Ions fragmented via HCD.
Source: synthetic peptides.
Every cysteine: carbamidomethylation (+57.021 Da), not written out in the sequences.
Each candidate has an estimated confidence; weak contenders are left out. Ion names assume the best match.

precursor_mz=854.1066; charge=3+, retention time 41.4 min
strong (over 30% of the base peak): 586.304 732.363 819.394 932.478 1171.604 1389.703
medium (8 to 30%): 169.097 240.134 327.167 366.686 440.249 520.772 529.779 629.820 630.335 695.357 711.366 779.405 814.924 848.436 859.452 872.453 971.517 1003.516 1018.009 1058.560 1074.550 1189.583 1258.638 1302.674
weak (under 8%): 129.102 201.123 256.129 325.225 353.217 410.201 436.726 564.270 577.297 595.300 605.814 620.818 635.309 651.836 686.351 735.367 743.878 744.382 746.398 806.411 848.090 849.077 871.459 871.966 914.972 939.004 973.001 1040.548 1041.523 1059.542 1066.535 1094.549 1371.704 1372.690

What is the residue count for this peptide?
Peptide length = 25 residues.

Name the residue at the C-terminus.
Arginine [R].

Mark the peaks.
int PA (169.10); int LS (201.12); int PAA (240.13); int SPA (256.13); int SPAA (327.17); int PAAL (353.22); y7++ (366.69); y8++ (410.20); b8++ (436.73); int PAALS (440.25); b10-H2O++ (520.77); b10++ (529.78); y5 (564.27); y12-H2O++ (577.30); y12++ (586.30); b11++ (595.30); y13-H2O++ (620.82); y13++ (629.82); b6 (630.34); y6 (635.31); b12++ (651.84); b13-H2O++ (686.35); b13++ (695.36); y7 (732.36); b14-NH3++ (735.37); b14++ (743.88); b7 (744.38); b15++ (779.41); b16-NH3++ (806.41); b16++ (814.92); y8 (819.39); prec-H2O+++ (848.09); prec-NH3+++ (848.44); b17++ (871.46); b17++ 13C (871.97); b8 (872.45); b18++ (914.97); y9 (932.48); b9 (971.52); y10 (1003.52); b10-H2O (1040.55); b10-NH3 (1041.52); b10 (1058.56); y11 (1074.55); y12 (1171.60); b11 (1189.58); y13 (1258.64); b12 (1302.67); y14 (1371.70); b13-NH3 (1372.69); b13 (1389.70)

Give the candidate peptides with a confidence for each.
#1 KSSVDLNQVSMLSPAALSPASSSQR 0.99

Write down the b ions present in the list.
b6, b7, b8, b9, b10, b11, b12, b13, b14, b15, b16, b17 and b18.

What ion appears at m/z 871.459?
m/z: 871.459 | Ion: b17++ | Description: the first 17 residues (KSSVDLNQVSMLSPAAL), charge 2+

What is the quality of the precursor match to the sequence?
m/z (calc) = 854.1060; error = +0.7 ppm.